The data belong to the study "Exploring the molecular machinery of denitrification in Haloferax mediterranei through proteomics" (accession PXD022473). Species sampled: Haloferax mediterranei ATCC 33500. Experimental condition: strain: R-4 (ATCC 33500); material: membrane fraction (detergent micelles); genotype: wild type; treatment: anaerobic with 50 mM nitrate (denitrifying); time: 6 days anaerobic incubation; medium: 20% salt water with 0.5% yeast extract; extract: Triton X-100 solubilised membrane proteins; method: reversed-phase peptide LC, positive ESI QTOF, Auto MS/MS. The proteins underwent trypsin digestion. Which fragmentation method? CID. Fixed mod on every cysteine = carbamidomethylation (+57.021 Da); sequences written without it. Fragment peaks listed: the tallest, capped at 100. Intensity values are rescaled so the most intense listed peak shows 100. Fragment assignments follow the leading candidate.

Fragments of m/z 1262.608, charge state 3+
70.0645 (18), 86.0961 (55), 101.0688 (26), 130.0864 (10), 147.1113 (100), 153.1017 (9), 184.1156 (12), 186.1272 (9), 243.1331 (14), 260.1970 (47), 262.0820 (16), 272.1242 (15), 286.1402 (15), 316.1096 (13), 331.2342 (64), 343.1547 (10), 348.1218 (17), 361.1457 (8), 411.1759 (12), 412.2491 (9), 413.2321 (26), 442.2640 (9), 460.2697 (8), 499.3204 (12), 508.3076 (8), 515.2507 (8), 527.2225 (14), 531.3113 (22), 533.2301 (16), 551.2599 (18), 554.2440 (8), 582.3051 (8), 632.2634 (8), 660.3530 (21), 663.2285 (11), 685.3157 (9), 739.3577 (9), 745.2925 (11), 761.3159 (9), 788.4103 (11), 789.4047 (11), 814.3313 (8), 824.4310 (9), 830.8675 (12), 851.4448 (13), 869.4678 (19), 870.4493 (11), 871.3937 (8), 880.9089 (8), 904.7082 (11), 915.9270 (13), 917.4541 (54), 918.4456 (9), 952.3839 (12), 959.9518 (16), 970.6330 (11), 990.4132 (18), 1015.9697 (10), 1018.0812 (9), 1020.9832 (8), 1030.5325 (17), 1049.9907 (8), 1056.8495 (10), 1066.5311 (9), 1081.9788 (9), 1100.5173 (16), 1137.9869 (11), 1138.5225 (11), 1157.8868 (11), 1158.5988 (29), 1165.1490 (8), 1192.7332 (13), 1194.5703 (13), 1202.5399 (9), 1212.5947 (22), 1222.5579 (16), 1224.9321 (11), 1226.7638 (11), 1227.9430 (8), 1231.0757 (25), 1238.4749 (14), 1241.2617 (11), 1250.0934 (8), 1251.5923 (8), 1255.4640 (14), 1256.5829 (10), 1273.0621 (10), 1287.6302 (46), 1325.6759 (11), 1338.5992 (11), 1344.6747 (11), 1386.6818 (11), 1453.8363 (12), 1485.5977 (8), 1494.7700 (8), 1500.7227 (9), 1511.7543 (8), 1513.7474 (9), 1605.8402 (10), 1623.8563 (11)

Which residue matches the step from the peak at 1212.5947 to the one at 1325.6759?
Spacing 113.0812 -> leucine or isoleucine (L/I), residue mass 113.0841.

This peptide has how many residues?
Residue count: 34.

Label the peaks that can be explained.
86.0961  immonium L/I
130.0864  y1-NH3
147.1113  y1
243.1331  b2
260.1970  y2
262.0820  internal-M[+15.9949]N
272.1242  internal-EAA
286.1402  internal-GLD
316.1096  internal-DEA
331.2342  y3
348.1218  internal-AEM[+15.9949]
413.2321  b4
442.2640  y4-H2O
460.2697  y4
508.3076  b5-H2O
531.3113  y5
660.3530  y6
788.4103  y7
851.4448  b8-H2O
869.4678  b8
915.9270  y16-NH3++
917.4541  y8
959.9518  y17++
1015.9697  y18-NH3++
1030.5325  y9
1049.9907  y19-CH4SO++
1081.9788  y19++
1138.5225  y20++
1158.5988  y10
1194.5703  b11-H2O
1202.5399  y21++
1212.5947  b11
1222.5579  y22-NH3++
1231.0757  y22++
1256.5829  prec-H2O+++
1287.6302  y11
1325.6759  b12
1386.6818  y12
1500.7227  y13
1605.8402  b15-H2O
1623.8563  b15

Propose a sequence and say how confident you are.
ELLGLDDIDDILGQIDEAAEM[+15.9949]NVEQLEQEAEAIK
Conf.: 99%

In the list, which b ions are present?
b2, b4, b8, b11, b12 and b15.

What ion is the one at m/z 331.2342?
What appears at m/z 331.2342 is y3, namely the last 3 residues (AIK), charge 1+.

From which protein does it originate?
Phosphoesterase (hflC, I3R2N0), residues 314 to 347.